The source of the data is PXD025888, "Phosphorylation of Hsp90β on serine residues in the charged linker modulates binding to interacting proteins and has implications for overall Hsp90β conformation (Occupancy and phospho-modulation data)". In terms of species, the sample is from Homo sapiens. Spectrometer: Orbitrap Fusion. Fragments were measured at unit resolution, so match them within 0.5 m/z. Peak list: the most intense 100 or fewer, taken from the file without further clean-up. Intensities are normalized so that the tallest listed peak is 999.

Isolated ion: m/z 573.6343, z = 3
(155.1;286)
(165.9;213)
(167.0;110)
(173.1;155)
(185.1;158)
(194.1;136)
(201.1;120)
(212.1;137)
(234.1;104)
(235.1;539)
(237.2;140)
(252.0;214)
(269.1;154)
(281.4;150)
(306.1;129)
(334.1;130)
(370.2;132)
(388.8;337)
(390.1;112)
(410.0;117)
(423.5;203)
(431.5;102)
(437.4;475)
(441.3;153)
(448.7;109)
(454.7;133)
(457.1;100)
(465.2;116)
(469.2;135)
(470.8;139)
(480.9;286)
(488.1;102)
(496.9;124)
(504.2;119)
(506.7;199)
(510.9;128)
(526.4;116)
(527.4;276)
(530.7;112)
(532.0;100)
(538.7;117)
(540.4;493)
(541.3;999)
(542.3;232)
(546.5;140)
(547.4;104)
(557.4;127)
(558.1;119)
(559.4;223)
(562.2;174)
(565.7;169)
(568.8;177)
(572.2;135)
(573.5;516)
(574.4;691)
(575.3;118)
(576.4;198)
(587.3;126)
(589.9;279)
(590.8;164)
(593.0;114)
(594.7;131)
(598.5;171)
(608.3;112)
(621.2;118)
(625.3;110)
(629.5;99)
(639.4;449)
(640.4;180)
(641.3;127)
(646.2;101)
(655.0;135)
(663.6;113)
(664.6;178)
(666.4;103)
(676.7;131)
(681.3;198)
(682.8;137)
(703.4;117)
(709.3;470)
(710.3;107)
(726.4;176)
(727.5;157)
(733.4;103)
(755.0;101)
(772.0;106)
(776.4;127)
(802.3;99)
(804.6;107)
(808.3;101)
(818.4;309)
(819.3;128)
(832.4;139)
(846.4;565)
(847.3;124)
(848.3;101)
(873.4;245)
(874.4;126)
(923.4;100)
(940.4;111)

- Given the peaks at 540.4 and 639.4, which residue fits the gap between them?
  The difference is 99.0, which corresponds to valine (V), residue mass 99.1.

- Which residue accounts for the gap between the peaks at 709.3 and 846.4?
  The residue matching the gap of 137.1 is histidine (H), residue mass 137.1.

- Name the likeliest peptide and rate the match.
  MR(+10.01)QDPAHPHVVATGGK(+8.01) 99%

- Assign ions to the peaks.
  m/z 155.1: y1
m/z 212.1: y2
m/z 370.2: y4
m/z 441.3: y5
m/z 540.4: y6
m/z 639.4: y7
m/z 776.4: y8
m/z 388.8: y8++
m/z 437.4: y9++
m/z 589.9: y12++
m/z 709.3: b6
m/z 846.4: b7
m/z 818.4: a7
m/z 541.3: b4 or y11++
m/z 640.4: y7 isotope
m/z 710.3: b6 isotope
m/z 847.3: b7 isotope

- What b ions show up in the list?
  b6 and b7.

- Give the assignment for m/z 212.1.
  m/z 212.1 is due to y2, that is, the last 2 residues (GK), charge 1+.

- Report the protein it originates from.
  WD repeat-containing protein 74 (WDR74, Q6RFH5), residues 136 to 151.